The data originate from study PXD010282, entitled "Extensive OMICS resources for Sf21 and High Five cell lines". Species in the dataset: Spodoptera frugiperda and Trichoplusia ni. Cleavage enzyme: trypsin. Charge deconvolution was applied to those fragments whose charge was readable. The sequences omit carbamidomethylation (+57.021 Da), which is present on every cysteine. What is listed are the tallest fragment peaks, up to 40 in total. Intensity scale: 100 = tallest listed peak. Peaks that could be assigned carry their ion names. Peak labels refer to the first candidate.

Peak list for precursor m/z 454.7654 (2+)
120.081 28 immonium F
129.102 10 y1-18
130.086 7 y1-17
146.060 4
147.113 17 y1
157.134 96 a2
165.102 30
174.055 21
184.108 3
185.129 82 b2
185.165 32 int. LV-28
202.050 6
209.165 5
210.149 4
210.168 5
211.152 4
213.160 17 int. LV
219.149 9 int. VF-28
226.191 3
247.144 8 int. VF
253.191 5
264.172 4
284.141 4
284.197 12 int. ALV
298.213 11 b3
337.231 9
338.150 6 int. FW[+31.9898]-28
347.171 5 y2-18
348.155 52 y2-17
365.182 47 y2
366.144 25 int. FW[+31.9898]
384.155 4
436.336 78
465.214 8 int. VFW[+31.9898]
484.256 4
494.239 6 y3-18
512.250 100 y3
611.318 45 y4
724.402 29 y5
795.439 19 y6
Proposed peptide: LALVFW[+31.9898]K (prob. 90%)
Molecular formula: C46H69N9O10; Error: -0.5 ppm; Intensity explained: 78%; Bond coverage: 6 of 6; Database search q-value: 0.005; Measured neutral mass: 907.516 Da; Residues the ladder does not order: none